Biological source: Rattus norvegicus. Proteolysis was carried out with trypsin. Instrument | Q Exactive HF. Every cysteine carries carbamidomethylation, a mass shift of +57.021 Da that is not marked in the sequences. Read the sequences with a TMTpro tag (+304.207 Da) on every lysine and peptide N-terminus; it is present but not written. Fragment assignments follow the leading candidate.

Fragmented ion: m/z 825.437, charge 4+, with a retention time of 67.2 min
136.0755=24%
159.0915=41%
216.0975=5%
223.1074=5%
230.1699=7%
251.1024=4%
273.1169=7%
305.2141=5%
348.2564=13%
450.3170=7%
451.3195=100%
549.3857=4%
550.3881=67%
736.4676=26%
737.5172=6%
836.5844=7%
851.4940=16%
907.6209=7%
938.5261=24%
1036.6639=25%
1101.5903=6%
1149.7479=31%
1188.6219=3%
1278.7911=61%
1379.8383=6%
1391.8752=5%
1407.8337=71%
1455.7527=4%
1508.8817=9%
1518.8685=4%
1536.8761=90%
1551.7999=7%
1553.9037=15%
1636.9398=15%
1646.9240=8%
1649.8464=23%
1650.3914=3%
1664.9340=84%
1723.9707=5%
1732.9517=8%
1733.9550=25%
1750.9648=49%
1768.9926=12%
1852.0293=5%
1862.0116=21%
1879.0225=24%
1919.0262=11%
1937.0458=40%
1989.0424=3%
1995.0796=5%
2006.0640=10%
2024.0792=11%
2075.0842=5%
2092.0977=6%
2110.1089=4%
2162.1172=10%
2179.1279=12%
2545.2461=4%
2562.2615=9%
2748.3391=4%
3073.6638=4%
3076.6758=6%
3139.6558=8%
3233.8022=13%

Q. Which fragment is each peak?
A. 451.32 -> y(1)+ +K, 550.39 -> y(2)+ +V, 736.47 -> y(3)+ +W, 851.49 -> y(4)+ +D, 938.53 -> y(5)+ +S, 1101.59 -> y(6)+ +Y, 1188.62 -> y(7)+ +S, 737.52 -> b(1)+ +K, 836.58 -> b(2)+ +V, 907.62 -> b(3)+ +A, 1036.66 -> b(4)+ +E, 1149.75 -> b(5)+ +L, 1278.79 -> b(6)+ +E, 1407.83 -> b(7)+ +E, 1536.88 -> b(8)+ +E, 1664.93 -> b(9)+ +Q, 1937.05 -> b(12)+ +SQG, 2024.08 -> b(13)+ +S, 1518.87 -> b(8)-H2O+, 1646.92 -> b(9)-H2O+, 1733.96 -> b(10)-H2O+, 1862.01 -> b(11)-H2O+, 1919.03 -> b(12)-H2O+, 2006.06 -> b(13)-H2O+, 2545.25 -> b(18)-H2O+, 1379.84 -> a(7)+, 1508.88 -> a(8)+, 1636.94 -> a(9)+, 216.10 -> internal QS, 223.11 -> internal SY-CO, 251.10 -> internal SY, 273.12 -> internal SQG, 136.08 -> imm Y, 159.09 -> imm W, 305.21 -> whole tag

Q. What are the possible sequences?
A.
  KVAELEEEQSQGSSSYSDWVK (confidence 99%)

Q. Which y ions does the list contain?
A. y1, y2, y3, y4, y5, y6 and y7.

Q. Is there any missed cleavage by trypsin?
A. The enzyme failed to cut after K1, giving a count of 1.